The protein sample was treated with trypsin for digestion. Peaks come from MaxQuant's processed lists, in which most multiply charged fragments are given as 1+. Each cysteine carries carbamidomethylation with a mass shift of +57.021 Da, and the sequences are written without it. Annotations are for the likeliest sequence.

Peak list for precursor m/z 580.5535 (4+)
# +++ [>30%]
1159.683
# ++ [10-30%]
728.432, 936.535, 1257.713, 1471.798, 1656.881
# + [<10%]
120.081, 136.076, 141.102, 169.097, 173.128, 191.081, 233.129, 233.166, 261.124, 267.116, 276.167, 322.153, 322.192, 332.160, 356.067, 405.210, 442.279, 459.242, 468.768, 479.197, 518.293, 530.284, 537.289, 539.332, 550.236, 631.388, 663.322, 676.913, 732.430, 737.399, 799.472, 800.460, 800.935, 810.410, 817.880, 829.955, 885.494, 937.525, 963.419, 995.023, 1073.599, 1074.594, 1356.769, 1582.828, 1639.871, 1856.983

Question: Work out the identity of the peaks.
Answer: 136.076 -> Imm-Y; 141.102 -> a2+; 169.097 -> b2+; 233.129 -> internal PY-CO; 261.124 -> internal PY; 276.167 -> y2+; 332.160 -> b3+; 405.210 -> y3+; 468.768 -> y8++; 479.197 -> internal PYMS; 518.293 -> y4+; 537.289 -> y9++; 550.236 -> b5+; 631.388 -> y5+; 663.322 -> b6+; 728.432 -> y6+; 799.472 -> y7+; 885.494 -> y16++; 936.535 -> y8+; 963.419 -> b9+; 1073.599 -> y9+; 1257.713 -> y11+; 1356.769 -> y12+; 1471.798 -> y13+; 1582.828 -> y14-NH3+; 1639.871 -> y15-NH3+; 1656.881 -> y15+; 1856.983 -> y17+

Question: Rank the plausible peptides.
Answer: APYMSLGQDVALHHAPLLETR (very high)

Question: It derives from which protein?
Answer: Esterase FE4-like (LOC113492818, A0A7E5VDE7, Trichoplusia ni), residues 515 to 535.

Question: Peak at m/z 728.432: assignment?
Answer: m/z 728.432 corresponds to y6+, i.e. the last 6 residues (PLLETR), charge 1+.

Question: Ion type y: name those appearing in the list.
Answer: y2, y3, y4, y5, y6, y7, y8, y9, y11, y12, y13, y15, y16 and y17.

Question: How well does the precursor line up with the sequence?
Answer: Using the theoretical m/z of 580.5533, one obtains an error of +0.3 ppm.